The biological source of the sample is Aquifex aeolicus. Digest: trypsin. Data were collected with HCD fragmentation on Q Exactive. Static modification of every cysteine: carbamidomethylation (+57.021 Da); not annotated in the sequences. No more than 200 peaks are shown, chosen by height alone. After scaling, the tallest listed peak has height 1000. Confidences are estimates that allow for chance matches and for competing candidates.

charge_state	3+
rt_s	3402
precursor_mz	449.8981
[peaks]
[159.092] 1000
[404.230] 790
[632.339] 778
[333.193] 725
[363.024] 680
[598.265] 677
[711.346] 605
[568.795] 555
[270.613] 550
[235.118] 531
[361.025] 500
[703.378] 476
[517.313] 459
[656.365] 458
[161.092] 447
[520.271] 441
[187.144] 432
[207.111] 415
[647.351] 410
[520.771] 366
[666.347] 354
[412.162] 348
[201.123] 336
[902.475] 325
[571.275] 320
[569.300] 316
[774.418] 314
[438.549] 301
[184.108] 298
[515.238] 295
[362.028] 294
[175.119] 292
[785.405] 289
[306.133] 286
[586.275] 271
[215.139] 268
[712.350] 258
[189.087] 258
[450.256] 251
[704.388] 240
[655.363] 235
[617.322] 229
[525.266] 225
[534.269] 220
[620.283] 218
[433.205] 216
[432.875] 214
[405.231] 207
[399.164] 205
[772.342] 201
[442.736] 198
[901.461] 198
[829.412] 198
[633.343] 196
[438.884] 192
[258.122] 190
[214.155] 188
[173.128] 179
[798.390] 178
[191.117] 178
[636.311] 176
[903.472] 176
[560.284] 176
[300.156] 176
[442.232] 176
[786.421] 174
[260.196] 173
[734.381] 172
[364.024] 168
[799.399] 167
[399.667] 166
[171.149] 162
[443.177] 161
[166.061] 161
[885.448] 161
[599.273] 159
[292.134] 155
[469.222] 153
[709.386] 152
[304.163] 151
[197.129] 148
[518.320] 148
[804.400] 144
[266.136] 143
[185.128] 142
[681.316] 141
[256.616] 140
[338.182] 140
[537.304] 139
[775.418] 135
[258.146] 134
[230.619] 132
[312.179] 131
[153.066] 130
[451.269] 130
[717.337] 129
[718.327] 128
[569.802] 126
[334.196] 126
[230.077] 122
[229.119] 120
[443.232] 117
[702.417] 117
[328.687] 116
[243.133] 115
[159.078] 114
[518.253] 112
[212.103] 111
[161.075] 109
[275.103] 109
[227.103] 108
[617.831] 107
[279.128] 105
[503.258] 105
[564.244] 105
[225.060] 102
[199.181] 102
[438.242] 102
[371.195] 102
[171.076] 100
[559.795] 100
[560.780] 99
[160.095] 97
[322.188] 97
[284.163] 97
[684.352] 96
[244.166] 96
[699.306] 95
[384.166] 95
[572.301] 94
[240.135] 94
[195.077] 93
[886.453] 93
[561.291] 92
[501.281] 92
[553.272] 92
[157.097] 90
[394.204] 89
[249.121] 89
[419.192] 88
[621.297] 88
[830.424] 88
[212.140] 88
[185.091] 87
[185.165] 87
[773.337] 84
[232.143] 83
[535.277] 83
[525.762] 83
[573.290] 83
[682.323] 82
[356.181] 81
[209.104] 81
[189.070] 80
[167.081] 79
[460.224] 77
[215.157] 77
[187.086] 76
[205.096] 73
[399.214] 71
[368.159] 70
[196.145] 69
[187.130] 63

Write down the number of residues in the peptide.
12 amino acid residues.

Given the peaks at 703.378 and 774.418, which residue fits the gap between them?
Here the gap is 71.040, a match for alanine (A) with its residue mass of 71.037.

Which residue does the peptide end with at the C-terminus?
Lysine, symbol K.

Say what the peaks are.
* 333.193 = y2 +WK
* 404.230 = y3 +A
* 517.313 = y4 +I
* 632.339 = y5 +D
* 703.378 = y6 +A
* 774.418 = y7 +A
* 902.475 = y8 +Q
* 520.271 = y9^2 +H
* 568.795 = y10^2 +P
* 617.322 = y11^2 +P
* 212.103 = b2 +NP
* 885.448 = y8-NH3
* 442.736 = y8-H2O^2
* 559.795 = y10-H2O^2
* 560.284 = y10-NH3^2
* 195.077 = b2-NH3
* 279.128 = b5-NH3^2
* 184.108 = a2
* 300.156 = int(ADI)
* 371.195 = int(AADI)
* 620.283 = int(PHQAAD)
* 159.092 = immonium W
* 160.095 = immonium W iso1
* 334.196 = y2 iso1
* 405.231 = y3 iso1
* 518.320 = y4 iso1
* 520.771 = y9^2 iso1
* 569.300 = y10^2 iso1
* 569.802 = y10^2 iso2
* 633.343 = y5 iso1
* 775.418 = y7 iso1
* 886.453 = y8-NH3 iso1
* 903.472 = y8 iso1

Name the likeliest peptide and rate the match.
NPPHQAADIAWK
Estimated confidence: 0.99
Other contenders: none

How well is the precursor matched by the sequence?
The deviation from the calculated m/z of 449.8983 is -0.5 ppm.

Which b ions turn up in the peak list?
b2.